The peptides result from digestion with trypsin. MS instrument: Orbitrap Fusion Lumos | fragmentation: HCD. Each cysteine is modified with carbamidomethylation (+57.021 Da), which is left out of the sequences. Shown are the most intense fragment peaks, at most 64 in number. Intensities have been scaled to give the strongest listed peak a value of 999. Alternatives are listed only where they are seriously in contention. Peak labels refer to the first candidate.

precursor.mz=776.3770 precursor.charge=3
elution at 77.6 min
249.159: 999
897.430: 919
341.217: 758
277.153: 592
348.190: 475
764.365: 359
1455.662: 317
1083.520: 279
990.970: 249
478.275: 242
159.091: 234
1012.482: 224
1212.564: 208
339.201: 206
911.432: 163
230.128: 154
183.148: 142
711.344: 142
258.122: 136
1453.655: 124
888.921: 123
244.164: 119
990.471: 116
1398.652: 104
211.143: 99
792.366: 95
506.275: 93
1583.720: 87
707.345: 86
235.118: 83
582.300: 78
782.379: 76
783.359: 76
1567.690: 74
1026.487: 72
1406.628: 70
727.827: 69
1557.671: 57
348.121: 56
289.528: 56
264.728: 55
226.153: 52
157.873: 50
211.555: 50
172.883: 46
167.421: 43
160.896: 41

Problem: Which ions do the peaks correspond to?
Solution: y2 at 244.164; y3 at 341.217; y4 at 478.275; y7 at 707.345; y8 at 764.365; y9 at 911.432; y10 at 1012.482; y11 at 1083.520; y12 at 1212.564; y14 at 1455.662; y15 at 1583.720; y15++ at 792.366; y17++ at 897.430; y18++ at 990.471; b2 at 277.153; b3 at 348.190; y2-H2O at 226.153; y15-H2O++ at 783.359; y17-NH3++ at 888.921; a2 at 249.159; PL-CO internal at 183.148; PL internal at 211.143; AW-CO internal at 230.128; HP internal at 235.118; AW internal at 258.122; PLQ internal at 339.201; PLQGW internal at 582.300; PLQGWQ(+0.98) internal at 711.344; Imm-W at 159.091; y18++ M+1 at 990.970

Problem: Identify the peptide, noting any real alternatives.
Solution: YIAWPLQGWQ(+0.98)ATFGGGDHPPK 99%

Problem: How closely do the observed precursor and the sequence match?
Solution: Referenced to the computed m/z of 776.3796, the error is -3.4 ppm.

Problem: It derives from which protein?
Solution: Glutathione S-transferase class-mu 26 kDa isozyme (P08515, Schistosoma japonicum), residues 198 to 218.